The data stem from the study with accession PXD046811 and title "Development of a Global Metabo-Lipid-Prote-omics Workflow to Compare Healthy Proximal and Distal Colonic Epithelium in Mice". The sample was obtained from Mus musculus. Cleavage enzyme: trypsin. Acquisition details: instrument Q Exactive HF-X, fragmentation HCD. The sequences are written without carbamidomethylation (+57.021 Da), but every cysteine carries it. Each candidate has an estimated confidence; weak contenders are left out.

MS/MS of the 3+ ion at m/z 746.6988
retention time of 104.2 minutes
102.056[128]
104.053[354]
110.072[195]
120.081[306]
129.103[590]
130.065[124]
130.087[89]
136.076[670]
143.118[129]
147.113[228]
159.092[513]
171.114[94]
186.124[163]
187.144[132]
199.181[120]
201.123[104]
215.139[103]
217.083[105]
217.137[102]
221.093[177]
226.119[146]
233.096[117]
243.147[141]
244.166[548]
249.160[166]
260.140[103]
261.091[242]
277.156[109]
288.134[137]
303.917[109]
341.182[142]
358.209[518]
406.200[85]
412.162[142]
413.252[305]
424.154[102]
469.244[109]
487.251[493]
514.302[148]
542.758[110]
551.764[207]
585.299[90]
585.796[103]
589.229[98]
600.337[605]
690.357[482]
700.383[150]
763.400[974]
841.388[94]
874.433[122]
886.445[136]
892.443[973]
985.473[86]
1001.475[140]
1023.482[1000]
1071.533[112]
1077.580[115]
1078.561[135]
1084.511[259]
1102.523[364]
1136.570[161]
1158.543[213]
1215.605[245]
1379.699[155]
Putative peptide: NKGITWGEDTLMEYLENPK
Match confidence: secure, 99%
Formula: C99H152N24O33S
Precursor mass error: +3.2 ppm
Explained intensity: 80%
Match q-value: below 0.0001
Protein: Cytochrome c, somatic (Cycs, P62897)
Residues: 55-73
Precursor neutral mass: 2237.075 Da
Fragment assignments:
147.113: y(1)
244.166: y(2)
358.209: y(3)
487.251: y(4)
600.337: y(5)
763.400: y(6)
892.443: y(7)
1023.482: y(8)
1136.570: y(9)
243.147: b(2)
413.252: b(4)
514.302: b(5)
700.383: b(6)
886.445: b(8)
1001.475: b(9)
1102.523: b(10)
551.764: b(10)(2+)
1215.605: b(11)
129.103: y(1)-18
130.087: y(1)-17
341.182: y(3)-17
469.244: y(4)-18
874.433: y(7)-18
226.119: b(2)-17
1084.511: b(10)-18
542.758: b(10)-18(2+)
143.118: int(GI-28)
171.114: int(GI)
186.124: int(KG)
187.144: int(IT-28)
215.139: int(IT)
217.083: int(DT)
233.096: int(ME-28)
249.160: int(YL-28)
260.140: int(TW-28)
261.091: int(ME)
277.156: int(YL)
288.134: int(TW)
406.200: int(EYL)
424.154: int(MEY)
102.056: imm. E
104.053: imm. M
136.076: imm. Y
159.092: imm. W